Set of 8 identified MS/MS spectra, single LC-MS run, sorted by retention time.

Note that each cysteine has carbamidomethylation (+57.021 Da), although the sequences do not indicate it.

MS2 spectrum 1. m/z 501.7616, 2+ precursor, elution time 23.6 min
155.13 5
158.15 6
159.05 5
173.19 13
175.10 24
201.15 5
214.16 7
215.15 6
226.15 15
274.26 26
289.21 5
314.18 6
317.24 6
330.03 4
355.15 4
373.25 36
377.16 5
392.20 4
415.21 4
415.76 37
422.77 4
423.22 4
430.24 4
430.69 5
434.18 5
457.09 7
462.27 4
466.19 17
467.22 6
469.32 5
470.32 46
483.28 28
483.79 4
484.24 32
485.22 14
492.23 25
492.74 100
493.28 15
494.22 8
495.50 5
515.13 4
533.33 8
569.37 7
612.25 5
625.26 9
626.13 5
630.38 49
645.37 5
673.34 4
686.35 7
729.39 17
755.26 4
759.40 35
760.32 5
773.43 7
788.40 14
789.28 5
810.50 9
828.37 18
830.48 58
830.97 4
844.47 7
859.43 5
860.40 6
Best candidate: ATAEEQVVR
Certainty: 99%
Modified residues: none
Elemental formula: C41H71N13O16
Fragment ions: {"155.13": "b2-H2O", "158.15": "y1-NH3", "173.19": "b2", "175.10": "y1", "226.15": "b3-H2O", "274.26": "y2", "355.15": "b4-H2O", "373.25": "y3 or b4", "415.76": "y7²⁺", "466.19": "y8²⁺", "484.24": "b5-H2O", "492.74": "parent-H2O²⁺", "630.38": "y5", "729.39": "b7", "759.40": "y6", "760.32": "y6 M+1", "810.50": "b8-H2O", "828.37": "b8", "830.48": "y7"}

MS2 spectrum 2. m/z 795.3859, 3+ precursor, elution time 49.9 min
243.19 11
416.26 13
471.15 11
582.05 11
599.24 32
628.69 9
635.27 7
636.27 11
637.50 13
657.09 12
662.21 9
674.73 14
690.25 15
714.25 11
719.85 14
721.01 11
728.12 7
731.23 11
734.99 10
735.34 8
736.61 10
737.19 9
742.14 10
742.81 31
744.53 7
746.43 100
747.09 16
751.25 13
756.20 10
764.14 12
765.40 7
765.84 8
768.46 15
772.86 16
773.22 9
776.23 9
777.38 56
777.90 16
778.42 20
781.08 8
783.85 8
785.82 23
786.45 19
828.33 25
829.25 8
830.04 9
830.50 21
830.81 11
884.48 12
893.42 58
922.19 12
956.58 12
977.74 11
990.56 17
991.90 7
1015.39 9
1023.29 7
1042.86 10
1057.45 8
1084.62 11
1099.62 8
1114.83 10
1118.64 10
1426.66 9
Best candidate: GELEGLPTGEKDEAKPTAGEAER
Certainty: 90%
Modified residues: none
Elemental formula: C99H162N28O40
Fragment ions: {"599.24": "b6", "637.50": "y12²⁺", "714.25": "b14²⁺", "765.84": "y14²⁺", "777.90": "b15²⁺", "830.50": "y8", "893.42": "y17²⁺", "1042.86": "y20²⁺", "1099.62": "y21²⁺", "1426.66": "b14"}

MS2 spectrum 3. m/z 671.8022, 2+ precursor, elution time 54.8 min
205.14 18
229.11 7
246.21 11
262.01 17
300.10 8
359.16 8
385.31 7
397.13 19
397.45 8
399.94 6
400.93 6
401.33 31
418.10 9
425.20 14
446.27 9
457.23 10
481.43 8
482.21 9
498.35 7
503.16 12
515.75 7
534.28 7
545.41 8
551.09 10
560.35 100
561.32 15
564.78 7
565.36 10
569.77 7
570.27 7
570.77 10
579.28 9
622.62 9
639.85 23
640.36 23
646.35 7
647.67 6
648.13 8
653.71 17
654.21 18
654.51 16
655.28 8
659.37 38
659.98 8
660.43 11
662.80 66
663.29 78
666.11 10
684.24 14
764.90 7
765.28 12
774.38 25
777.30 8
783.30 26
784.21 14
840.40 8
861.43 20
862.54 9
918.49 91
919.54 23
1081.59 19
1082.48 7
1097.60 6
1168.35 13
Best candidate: M(+15.99)GGYGSDVGGSIAR
Certainty: 99%
Modified residues: oxidation on M1
Elemental formula: C54H87N17O21S
Fragment ions: {"205.14": "b2", "229.11": "y2-NH3", "246.21": "y2", "262.01": "b3", "359.16": "y3", "397.13": "a4", "425.20": "b4", "446.27": "y4", "482.21": "b5", "503.16": "y5", "560.35": "y6", "561.32": "y6 M+1", "569.77": "y12²⁺", "659.37": "y7", "663.29": "parent-H2O²⁺", "684.24": "b7", "765.28": "b8-H2O", "774.38": "y8", "783.30": "b8", "784.21": "b8 M+1", "840.40": "b9", "861.43": "y9", "862.54": "y9 M+1", "918.49": "y10", "919.54": "y10 M+1", "1081.59": "y11", "1082.48": "y11 M+1", "1097.60": "b12"}

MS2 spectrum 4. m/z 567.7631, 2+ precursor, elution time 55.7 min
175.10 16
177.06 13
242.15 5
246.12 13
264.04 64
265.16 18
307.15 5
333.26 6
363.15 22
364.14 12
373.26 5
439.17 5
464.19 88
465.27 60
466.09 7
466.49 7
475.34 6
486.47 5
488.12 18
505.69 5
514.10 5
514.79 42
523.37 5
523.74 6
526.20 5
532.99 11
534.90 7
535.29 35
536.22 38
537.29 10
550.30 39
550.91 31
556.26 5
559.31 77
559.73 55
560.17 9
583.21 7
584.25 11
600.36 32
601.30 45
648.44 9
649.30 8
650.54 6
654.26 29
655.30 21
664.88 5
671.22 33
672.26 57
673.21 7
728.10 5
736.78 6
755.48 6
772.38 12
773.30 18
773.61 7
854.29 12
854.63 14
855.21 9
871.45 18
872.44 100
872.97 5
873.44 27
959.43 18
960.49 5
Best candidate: AADDNLATVSSA
Certainty: 99%
Modified residues: none
Elemental formula: C45H75N13O21
Fragment ions: {"177.06": "y2", "246.12": "y3-H2O", "264.04": "y3", "363.15": "y4", "373.26": "b4", "464.19": "y5", "535.29": "y6", "559.73": "parent-NH3²⁺", "583.21": "b6-NH3", "600.36": "b6", "648.44": "y7", "654.26": "b7-NH3", "671.22": "b7", "772.38": "b8", "854.29": "b9-NH3", "871.45": "b9"}

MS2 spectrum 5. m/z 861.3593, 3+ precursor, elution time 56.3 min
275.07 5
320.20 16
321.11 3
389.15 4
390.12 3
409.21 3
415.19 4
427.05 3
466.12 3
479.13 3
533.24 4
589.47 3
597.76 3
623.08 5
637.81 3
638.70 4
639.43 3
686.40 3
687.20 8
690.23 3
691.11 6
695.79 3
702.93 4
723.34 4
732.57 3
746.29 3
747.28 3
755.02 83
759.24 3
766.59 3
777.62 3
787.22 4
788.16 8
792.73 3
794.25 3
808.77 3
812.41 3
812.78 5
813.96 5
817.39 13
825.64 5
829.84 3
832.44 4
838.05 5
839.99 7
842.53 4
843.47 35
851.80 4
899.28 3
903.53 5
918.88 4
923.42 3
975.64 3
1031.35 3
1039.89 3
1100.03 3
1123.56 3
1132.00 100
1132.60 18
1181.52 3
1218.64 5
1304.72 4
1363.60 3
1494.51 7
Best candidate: GYVPSELM(+15.99)ATHGEDQCTDNEGGAK
Certainty: 90%
Modified residues: oxidation on M8
Elemental formula: C104H160N30O43S2
Fragment ions: {"275.07": "y3", "320.20": "b3", "690.23": "y7", "746.29": "b7", "755.02": "y21³⁺", "759.24": "y14²⁺", "788.16": "y22³⁺", "918.88": "y17²⁺", "975.64": "y18²⁺", "1039.89": "y19²⁺", "1132.00": "y21²⁺", "1181.52": "y22²⁺", "1218.64": "b23²⁺"}

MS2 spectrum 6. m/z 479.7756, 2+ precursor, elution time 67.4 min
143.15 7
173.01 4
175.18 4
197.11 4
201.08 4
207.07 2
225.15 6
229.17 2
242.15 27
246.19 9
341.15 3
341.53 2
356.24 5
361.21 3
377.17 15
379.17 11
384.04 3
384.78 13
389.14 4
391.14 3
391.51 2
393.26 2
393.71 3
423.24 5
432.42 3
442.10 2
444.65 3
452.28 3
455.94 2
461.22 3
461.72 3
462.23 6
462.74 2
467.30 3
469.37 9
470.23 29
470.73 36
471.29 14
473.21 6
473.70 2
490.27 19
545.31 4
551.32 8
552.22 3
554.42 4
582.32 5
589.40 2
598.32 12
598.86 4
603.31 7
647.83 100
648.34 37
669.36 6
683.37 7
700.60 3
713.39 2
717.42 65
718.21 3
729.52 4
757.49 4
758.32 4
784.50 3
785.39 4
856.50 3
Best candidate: LQNLLMAR
Certainty: 99%
Modified residues: none
Elemental formula: C41H75N13O11S
Fragment ions: {"175.18": "y1", "225.15": "b2-NH3", "229.17": "y2-NH3", "242.15": "b2", "246.19": "y2", "356.24": "b3", "377.17": "y3", "452.28": "b4-NH3", "469.37": "b4", "470.73": "parent-H2O²⁺", "490.27": "y4", "554.42": "a5", "582.32": "b5", "603.31": "y5", "713.39": "b6", "717.42": "y6", "784.50": "b7"}

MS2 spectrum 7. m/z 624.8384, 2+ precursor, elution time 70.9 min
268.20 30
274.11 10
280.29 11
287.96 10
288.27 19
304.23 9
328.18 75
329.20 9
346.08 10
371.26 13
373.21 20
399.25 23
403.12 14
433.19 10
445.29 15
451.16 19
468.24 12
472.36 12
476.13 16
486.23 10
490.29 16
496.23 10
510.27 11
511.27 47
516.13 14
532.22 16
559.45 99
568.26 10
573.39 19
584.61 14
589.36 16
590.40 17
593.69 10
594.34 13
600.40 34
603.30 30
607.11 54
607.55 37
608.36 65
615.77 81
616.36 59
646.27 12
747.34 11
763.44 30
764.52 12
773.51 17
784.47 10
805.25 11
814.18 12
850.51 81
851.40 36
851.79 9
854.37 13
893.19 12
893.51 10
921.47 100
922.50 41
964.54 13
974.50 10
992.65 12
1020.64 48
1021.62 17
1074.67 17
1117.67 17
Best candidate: MPVASYQVVVR
Certainty: 99%
Modified residues: none
Elemental formula: C56H93N15O15S
Fragment ions: {"274.11": "y2", "328.18": "b3", "371.26": "a4", "373.21": "y3", "399.25": "b4", "468.24": "b5-H2O", "472.36": "y4", "486.23": "b5", "511.27": "y9²⁺", "559.45": "y10²⁺", "600.40": "y5", "615.77": "parent-H2O²⁺", "763.44": "y6", "764.52": "y6 M+1", "850.51": "y7", "851.40": "y7 M+1", "921.47": "y8", "922.50": "y8 M+1", "1020.64": "y9", "1021.62": "y9 M+1", "1074.67": "b10", "1117.67": "y10"}

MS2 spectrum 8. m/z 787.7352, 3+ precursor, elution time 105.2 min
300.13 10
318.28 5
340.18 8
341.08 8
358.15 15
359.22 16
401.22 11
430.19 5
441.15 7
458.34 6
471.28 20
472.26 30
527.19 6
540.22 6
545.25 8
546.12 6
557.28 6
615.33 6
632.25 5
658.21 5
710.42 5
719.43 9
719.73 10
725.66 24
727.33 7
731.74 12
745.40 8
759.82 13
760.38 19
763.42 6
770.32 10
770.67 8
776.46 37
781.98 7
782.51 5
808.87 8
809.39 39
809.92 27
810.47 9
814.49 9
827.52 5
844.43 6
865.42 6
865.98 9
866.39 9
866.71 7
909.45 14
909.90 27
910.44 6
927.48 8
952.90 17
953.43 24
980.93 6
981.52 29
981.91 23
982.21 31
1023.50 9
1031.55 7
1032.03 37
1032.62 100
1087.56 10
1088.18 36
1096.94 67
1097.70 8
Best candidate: GLETGSSLVEDDQLELASKLEK
Certainty: 90%
Modified residues: none
Elemental formula: C100H169N25O40
Fragment ions: {"300.13": "b3", "401.22": "b4", "458.34": "b5", "527.19": "b6-H2O", "545.25": "b6", "632.25": "b7", "727.33": "b8-H2O", "745.40": "b8", "759.82": "y13²⁺", "809.39": "y14²⁺", "844.43": "b9", "865.42": "y15²⁺", "909.45": "y16²⁺", "952.90": "y17²⁺", "980.93": "y18²⁺", "1032.03": "y19²⁺"}

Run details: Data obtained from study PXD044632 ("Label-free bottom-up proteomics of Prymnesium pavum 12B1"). Species of origin: Prymnesium parvum. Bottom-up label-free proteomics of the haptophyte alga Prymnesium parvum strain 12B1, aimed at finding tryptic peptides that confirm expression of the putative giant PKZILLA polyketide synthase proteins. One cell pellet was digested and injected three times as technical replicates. Protein cleavage by trypsin. Instrument = Orbitrap Fusion; fragmentation = CID. Fragment tolerance: 0.5 m/z.